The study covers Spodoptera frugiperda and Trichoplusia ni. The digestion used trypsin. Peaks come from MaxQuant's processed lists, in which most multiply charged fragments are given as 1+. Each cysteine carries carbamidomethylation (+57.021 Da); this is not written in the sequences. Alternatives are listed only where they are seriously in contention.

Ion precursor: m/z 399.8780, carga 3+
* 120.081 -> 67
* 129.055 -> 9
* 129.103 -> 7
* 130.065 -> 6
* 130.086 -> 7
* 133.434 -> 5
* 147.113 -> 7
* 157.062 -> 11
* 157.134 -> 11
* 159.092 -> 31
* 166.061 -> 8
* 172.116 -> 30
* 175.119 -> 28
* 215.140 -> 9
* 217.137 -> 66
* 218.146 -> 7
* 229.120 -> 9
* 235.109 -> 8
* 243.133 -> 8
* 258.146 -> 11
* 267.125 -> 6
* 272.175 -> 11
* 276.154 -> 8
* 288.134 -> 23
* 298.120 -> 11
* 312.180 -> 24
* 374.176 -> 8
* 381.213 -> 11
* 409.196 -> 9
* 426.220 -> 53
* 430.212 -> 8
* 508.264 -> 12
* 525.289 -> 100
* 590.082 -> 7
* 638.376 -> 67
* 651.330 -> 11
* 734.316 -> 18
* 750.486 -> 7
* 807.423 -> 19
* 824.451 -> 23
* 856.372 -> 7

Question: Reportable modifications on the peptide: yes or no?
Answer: No reportable modification.

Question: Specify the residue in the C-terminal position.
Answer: Arginine (R)

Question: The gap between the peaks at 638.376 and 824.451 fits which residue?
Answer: Spacing 186.075 -> tryptophan (W), residue mass 186.079.

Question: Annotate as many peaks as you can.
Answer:
159.092  immonium W
175.119  y1
215.140  internal LE-CO
217.137  a2
243.133  internal LE
312.180  y2
374.176  b3
409.196  y3-NH3
426.220  y3
508.264  y4-NH3
525.289  y4
638.376  y5
807.423  y6-NH3
824.451  y6

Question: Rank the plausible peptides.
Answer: MLEWIVNHR, 99%